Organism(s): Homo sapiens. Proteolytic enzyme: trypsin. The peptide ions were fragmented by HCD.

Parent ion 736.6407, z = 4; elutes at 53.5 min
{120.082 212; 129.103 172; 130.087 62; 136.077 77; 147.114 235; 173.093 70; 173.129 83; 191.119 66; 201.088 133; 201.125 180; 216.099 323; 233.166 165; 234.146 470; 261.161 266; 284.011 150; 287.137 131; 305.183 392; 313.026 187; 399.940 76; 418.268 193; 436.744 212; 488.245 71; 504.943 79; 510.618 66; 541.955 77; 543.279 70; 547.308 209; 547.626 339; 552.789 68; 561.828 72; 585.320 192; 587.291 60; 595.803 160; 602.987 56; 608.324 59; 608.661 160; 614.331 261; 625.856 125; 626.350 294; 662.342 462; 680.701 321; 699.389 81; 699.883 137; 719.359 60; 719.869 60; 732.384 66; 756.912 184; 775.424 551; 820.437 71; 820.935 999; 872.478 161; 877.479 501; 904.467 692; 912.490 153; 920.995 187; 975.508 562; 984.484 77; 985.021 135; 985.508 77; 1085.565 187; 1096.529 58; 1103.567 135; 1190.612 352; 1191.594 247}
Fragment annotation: 820.935 [b15++], 904.467 [y8], 975.508 [y9], 775.424 [y7], 877.479 [b16++], 234.146 [y2], 662.342 [y6], 305.183 [y3], 1190.612 [y11], 547.626 [b15+++], 216.099 [internal SQ], 680.701 [b19+++], 614.331 [b17+++], 147.114 [y1], 120.082 [immonium F], 547.308 [y5], 418.268 [y4], 585.320 [b16+++], 920.995 [b17++], 1085.565 [y10-H2O], 756.912 [b14++], 201.125 [y4-NH3++], 129.103 [y1-H2O], 595.803 [y11++], 912.490 [b17-NH3++], 1103.567 [y10], 985.021 [b18++], 201.088 [internal AE], 287.137 [internal SQA], 625.856 [b12++], 699.389 [b13++], 504.943 [b14+++], 561.828 [b11++], 543.279 [y10-H2O++], 173.093 [internal AE-CO], 732.384 [parent-NH3++++], 130.087 [y1-NH3], 587.291 [y11-NH3++]
Peptide matches:
- RPTVGIGGDRLQFN(deam)QLSQAELDELASK (prob. 50%)
- RPTVGIGGDRLQ(deam)FNQLSQAELDELASK (prob. 45%)
The fragments leave the site open.
Protein's organism: Homo sapiens
Observed mass: 2942.534 Da